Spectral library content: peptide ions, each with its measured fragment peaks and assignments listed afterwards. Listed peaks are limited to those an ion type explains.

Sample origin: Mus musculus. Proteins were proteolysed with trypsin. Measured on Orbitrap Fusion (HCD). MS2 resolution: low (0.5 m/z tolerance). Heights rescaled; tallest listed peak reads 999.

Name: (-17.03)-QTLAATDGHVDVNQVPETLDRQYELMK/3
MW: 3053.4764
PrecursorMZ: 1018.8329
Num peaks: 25
147.09 312 y1
278.11 345 y2
308.21 293 b3-H2O
326.20 324 b3
391.23 214 y3
397.21 753 b4
468.24 373 b5
484.48 431 y7 2+
717.66 420 b14 2+
762.16 999 y12 2+
791.56 375 b22 3+ or y20 3+
863.47 459 y22 3+
878.45 252 b9
887.16 603 y23 3+
910.82 315 y24 3+
932.62 248 y15 2+
977.46 228 b10
1039.85 476 y17 2+
1157.85 277 y19 2+
1186.42 446 y20 2+ or b22 2+
1191.70 289 b12
1243.98 348 y21 2+
1305.67 211 b13
1329.86 232 y23 2+
1389.50 284 b25 2+
Chance of being right: 0.99